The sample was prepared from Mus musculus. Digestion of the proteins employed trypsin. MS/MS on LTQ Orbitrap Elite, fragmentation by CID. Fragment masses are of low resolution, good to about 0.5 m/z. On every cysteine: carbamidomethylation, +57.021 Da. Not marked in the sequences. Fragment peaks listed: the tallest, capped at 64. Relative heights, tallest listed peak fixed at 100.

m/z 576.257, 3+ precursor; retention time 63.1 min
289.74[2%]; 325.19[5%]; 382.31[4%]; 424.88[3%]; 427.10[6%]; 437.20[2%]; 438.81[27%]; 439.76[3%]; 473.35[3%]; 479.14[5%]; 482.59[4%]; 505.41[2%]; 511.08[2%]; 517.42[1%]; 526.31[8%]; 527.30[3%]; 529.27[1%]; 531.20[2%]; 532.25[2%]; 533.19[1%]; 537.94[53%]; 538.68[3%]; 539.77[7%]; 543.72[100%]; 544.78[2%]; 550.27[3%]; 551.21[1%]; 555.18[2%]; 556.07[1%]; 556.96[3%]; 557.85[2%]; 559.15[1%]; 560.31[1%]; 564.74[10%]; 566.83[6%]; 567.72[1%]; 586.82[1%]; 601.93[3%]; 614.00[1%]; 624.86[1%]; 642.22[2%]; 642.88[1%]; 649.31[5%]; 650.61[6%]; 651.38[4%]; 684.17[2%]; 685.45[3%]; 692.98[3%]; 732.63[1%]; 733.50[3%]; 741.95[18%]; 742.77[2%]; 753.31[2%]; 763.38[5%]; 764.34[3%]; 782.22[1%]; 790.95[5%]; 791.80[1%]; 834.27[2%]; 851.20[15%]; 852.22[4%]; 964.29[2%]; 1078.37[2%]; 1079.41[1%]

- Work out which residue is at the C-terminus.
  Lysine (K).

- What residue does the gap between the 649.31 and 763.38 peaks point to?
  The difference is 114.07, which corresponds to asparagine (N), residue mass 114.04.

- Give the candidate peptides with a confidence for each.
  HGGGGIVANLS(+79.97)EQS(+79.97)LK
Match probability: 0.99

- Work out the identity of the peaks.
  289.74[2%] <none>; 325.19[5%] <b(8)^2+>; 382.31[4%] <b(9)^2+>; 424.88[3%] <none>; 427.10[6%] <y(3)>; 437.20[2%] <none>; 438.81[27%] <b(10)^2+>; 439.76[3%] <none>; 473.35[3%] <b(11)-98^2+>; 479.14[5%] <b(6)>; 482.59[4%] <y(7)^2+>; 505.41[2%] <none>; 511.08[2%] <none>; 517.42[1%] <none>; 526.31[8%] <y(9)-98^2+>; 527.30[3%] <none>; 529.27[1%] <none>; 531.20[2%] <none>; 532.25[2%] <none>; 533.19[1%] <none>; 537.94[53%] <b(12)-98^2+>; 538.68[3%] <none>; 539.77[7%] <y(8)^2+>; 543.72[100%] <p-98^3+>; 544.78[2%] <none>; 550.27[3%] <a(7)>; 551.21[1%] <none>; 555.18[2%] <none>; 556.07[1%] <none>; 556.96[3%] <none>; 557.85[2%] <none>; 559.15[1%] <none>; 560.31[1%] <none>; 564.74[10%] <none>; 566.83[6%] <none>; 567.72[1%] <none>; 586.82[1%] <none>; 601.93[3%] <b(13)-98^2+>; 614.00[1%] <none>; 624.86[1%] <none>; 642.22[2%] <none>; 642.88[1%] <none>; 649.31[5%] <b(8)>; 650.61[6%] <b(13)^2+>; 651.38[4%] <none>; 684.17[2%] <y(5)>; 685.45[3%] <b(14)-98^2+>; 692.98[3%] <none>; 732.63[1%] <none>; 733.50[3%] <none>; 741.95[18%] <b(15)-98^2+>; 742.77[2%] <none>; 753.31[2%] <y(6)-98>; 763.38[5%] <b(9)>; 764.34[3%] <b(9) M+1>; 782.22[1%] <none>; 790.95[5%] <b(15)^2+>; 791.80[1%] <none>; 834.27[2%] <none>; 851.20[15%] <y(6)>; 852.22[4%] <y(6) M+1>; 964.29[2%] <none>; 1078.37[2%] <y(8)>; 1079.41[1%] <y(8) M+1>